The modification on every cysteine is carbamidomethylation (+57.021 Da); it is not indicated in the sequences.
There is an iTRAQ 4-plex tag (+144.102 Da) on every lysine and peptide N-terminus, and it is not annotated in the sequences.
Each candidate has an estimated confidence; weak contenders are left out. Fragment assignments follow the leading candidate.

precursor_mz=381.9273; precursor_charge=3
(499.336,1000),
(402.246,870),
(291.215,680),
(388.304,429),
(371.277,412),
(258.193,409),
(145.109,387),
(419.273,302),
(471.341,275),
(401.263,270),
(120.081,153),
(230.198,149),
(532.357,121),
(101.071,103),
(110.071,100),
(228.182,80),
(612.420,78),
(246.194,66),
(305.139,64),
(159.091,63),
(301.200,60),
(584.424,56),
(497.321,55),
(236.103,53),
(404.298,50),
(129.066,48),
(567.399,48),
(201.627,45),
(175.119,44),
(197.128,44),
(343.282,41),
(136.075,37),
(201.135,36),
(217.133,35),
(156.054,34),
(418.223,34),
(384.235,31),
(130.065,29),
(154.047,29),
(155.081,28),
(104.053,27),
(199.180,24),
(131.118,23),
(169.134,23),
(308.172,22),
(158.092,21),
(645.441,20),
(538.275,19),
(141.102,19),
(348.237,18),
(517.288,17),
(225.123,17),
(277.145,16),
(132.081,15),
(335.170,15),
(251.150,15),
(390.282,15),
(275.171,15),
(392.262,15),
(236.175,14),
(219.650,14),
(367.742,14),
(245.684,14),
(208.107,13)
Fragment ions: y1 +K 291.215, y2 +Q 419.273, y3 +L 532.357, y4 +L 645.441, b1 +L 258.193, b2 +L 371.277, b3 +Q 499.336, b4 +L 612.420, y2-H2O 401.263, y2-NH3 402.246, y2-NH3^2+ 201.627, a1 230.198, a2 343.282, a3 471.341, a4 584.424, imm. Q 101.071, whole tag 145.109
Candidate: LLQLLQK
Match probability: 95%
Runners-up: none found
Mods: only the fixed ones; Theoretical neutral mass: 1142.7631 Da; Precursor error: -2.6 ppm; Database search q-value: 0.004; Precursor neutral mass: 1142.760 Da; Residues whose order the peaks leave open: none

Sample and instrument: The sample originates from Mus musculus. Experimental condition: material: sperm; itraq mix: Cmtm4 knockout and wild type. The proteins had been digested by trypsin. The measurements were made on Q Exactive.